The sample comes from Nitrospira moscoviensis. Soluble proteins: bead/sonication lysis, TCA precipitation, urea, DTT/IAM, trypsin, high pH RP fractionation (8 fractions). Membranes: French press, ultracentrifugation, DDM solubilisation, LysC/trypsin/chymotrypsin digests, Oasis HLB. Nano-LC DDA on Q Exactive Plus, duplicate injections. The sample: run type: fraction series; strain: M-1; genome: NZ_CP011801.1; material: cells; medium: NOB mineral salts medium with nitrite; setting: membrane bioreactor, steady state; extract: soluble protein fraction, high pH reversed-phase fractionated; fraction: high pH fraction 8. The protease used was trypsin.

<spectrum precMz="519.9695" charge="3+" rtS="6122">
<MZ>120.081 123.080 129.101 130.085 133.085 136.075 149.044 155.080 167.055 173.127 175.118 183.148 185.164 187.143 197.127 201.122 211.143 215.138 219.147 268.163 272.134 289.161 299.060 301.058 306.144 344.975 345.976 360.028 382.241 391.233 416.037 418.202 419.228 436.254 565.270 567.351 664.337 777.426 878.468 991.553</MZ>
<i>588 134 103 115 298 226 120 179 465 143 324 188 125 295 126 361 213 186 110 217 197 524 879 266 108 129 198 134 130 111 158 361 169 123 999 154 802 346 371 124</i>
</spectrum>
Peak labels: 175.118 -> y1, 289.161 -> y2, 418.202 -> y3, 565.270 -> y4, 664.337 -> y5, 777.426 -> y6, 878.468 -> y7, 991.553 -> y8, 201.122 -> b2, 567.351 -> b6, 272.134 -> y2-17, 436.254 -> b5-18, 173.127 -> a2, 155.080 -> int. GP, 183.148 -> int. PL-28, 187.143 -> int. IT-28, 197.127 -> int. IT-18, 211.143 -> int. PL, 215.138 -> int. IT, 268.163 -> int. GPL, 120.081 -> immonium F
Putative peptide: ISVGPLITLVFENR, probability 0.99
Modifications: none; Backbone bonds with an ion: 9 of 13; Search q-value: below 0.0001; Protein match: DUF3501 domain-containing protein (NITMOv2_4339, A0A0K2GIE2); Position in protein: 35-48; Neutral mass: 1556.887 Da; Order not shown by the fragments: I1-S2, V3-L6